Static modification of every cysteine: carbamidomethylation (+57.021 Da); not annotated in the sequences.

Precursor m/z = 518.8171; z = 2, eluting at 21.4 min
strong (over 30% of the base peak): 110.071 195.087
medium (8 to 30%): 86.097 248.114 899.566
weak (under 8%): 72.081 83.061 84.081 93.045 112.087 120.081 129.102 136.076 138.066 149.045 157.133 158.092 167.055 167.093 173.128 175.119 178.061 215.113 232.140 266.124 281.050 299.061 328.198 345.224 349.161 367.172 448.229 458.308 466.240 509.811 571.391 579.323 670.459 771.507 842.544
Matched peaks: 175.119 [y1 +R], 232.140 [y2 +G], 345.224 [y3 +L], 458.308 [y4 +L], 571.391 [y5 +I], 670.459 [y6 +V], 771.507 [y7 +T], 842.544 [y8 +A], 899.566 [y9 +G], 195.087 [b2 +HG], 266.124 [b3 +A], 367.172 [b4 +T], 466.240 [b5 +V], 579.323 [b6 +I], 158.092 [y1-NH3], 215.113 [y2-NH3], 328.198 [y3-NH3], 248.114 [b3-H2O], 349.161 [b4-H2O], 448.229 [b5-H2O], 167.093 [a2], 509.811 [prec-H2O(2+)], 72.081 [imm V], 86.097 [imm L/I], 110.071 [imm H], 112.087 [imm R-NH3]
Match: HGATVILLGR
Estimated confidence: 99%
Molecular formula: C46H81N15O12 | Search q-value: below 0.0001 | Neutral mass: 1035.620 Da

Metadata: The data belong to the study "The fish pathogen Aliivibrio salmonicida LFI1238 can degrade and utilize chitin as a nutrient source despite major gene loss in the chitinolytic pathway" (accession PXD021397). The sample analysed here came from Aliivibrio salmonicida LFI1238. The sample: strain: LFI1238; medium: minimal medium with 1% beta-chitin as sole carbon source; time: mid-exponential phase. Protein digestion was performed with trypsin. For these measurements the instrument was Q Exactive and fragmentation was done by HCD.